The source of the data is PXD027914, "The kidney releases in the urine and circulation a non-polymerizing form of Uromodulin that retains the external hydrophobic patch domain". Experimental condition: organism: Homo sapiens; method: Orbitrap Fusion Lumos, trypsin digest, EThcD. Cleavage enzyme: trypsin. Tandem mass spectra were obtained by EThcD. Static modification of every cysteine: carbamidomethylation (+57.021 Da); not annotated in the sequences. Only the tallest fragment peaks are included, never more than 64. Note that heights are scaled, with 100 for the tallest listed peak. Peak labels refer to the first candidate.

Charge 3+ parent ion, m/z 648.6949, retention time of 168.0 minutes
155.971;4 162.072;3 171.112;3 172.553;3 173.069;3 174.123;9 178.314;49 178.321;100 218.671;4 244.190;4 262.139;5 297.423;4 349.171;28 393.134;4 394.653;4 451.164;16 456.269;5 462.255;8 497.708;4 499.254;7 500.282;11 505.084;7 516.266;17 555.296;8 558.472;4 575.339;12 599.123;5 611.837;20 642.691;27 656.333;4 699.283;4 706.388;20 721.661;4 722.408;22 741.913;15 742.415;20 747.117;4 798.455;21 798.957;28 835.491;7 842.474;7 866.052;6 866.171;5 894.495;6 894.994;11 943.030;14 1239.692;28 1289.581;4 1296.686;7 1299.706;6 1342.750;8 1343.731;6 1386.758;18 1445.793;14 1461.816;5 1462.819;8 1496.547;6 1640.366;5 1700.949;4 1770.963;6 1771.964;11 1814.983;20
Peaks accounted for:
- y3, 349.171
- c12, 1239.692
- parent-H2O 3+, 642.691
- y6, 722.408
- z6, 706.388
- c17, 1814.983
- c13, 1386.758
- z13, 1445.793
- y5, 575.339
- c5, 500.282
- y16 2+ isotope, 894.994
- z16, 1771.964
- c2, 174.123
- y4, 462.255
- y13 isotope, 1462.819
- y7, 835.491
- y16 2+, 894.495
- y16-NH3, 1770.963
- y2, 262.139
- y13, 1461.816
Leading candidate: VGTPQDVAEVILFLLSDK [secure, 99%]
Theoretical neutral mass: 1943.0615 Da
Share of listed intensity explained: 37%
Backbone bonds with an ion: 9 of 17
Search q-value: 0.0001